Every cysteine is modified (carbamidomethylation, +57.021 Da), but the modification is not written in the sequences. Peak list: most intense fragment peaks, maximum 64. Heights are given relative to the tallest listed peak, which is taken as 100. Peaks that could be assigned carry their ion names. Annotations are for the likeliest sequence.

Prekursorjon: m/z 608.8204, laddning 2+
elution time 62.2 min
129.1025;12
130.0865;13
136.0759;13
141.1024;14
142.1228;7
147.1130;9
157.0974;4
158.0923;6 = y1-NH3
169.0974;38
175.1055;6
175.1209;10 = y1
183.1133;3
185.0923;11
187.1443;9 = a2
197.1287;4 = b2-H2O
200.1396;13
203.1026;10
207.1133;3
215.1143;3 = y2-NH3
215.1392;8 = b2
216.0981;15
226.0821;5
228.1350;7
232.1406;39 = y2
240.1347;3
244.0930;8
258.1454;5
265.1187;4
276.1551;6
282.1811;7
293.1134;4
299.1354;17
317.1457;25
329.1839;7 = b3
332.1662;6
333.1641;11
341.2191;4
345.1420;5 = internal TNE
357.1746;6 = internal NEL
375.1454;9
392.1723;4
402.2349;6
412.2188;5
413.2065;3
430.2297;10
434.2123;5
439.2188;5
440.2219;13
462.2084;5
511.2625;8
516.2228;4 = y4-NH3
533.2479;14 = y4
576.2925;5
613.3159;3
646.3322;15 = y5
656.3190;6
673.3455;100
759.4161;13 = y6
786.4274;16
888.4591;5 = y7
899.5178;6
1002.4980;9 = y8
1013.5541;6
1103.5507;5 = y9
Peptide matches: {"ITNELIWDGR": "very strong, 99%"}
Monoisotopic mass: 1215.6248 Da
Matched intensity: 24%
Order not shown by the fragments: W7-D8
Likely co-fragmented peptide: TTNLLPAICGR, 2+, precursor 608.33. Ions: b2 203.1026, b3 317.1457, y3 392.1723, b4 430.2297, y5 576.2925, y6 673.3455, y7 786.4274, y8 899.5178, y9 1013.5541

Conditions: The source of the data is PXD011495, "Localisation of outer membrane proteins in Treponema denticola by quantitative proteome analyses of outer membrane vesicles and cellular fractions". Organism of origin: Treponema denticola ATCC 35405. Recorded for this sample: strain: ATCC 35405. enzyme=trypsin. Spectra were recorded on Q Exactive using HCD fragmentation.